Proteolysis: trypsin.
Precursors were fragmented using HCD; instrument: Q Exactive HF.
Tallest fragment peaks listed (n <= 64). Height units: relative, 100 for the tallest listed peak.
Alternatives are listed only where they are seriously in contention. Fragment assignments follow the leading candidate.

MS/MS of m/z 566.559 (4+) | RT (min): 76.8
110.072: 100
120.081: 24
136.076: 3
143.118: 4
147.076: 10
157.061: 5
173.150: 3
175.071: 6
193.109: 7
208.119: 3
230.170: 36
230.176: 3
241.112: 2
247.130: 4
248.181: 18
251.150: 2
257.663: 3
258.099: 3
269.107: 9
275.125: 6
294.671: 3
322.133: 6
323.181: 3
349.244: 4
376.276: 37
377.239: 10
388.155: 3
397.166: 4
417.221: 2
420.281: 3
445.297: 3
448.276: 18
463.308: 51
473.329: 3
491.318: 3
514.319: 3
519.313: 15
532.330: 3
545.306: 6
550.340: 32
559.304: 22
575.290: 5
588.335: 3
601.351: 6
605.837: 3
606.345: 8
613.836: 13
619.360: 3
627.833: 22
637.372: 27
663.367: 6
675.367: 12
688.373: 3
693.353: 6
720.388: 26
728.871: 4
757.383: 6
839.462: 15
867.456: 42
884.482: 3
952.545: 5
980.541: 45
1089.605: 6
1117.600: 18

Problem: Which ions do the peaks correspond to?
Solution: immonium H (110.07); y2 (463.31); b8 (980.54); b7 (867.46); y1 (376.28); intact tag (230.17); y3 (550.34); y4 (637.37); b6 (720.39); immonium F (120.08); b9^2+ (559.30); b10^2+ (627.83); b2 (448.28); b9 (1117.60); b3 (519.31); a7 (839.46); int(SS-CO) (147.08); b1 (377.24); int(HM) (269.11); b4 (606.35); int(HH) (275.13); b5 (663.37); a9 (1089.61); int(SS) (175.07); b11^2+ (693.35); b13^2+ (757.38); int(SS-H2O) (157.06); a8 (952.55); int(HMAG) (397.17); b12^2+ (728.87); int(HH-CO) (247.13); a1 (349.24); y4-H2O (619.36); y2-H2O (445.30); a3 (491.32); a2 (420.28); b4-H2O (588.34); y3-H2O (532.33); int(LH) (251.15); int(HM-CO) (241.11)

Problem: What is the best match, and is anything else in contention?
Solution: [+229.1629]-FAASGGFLHHMAGLSSSK[+229.1629]
Estimated probability: 0.99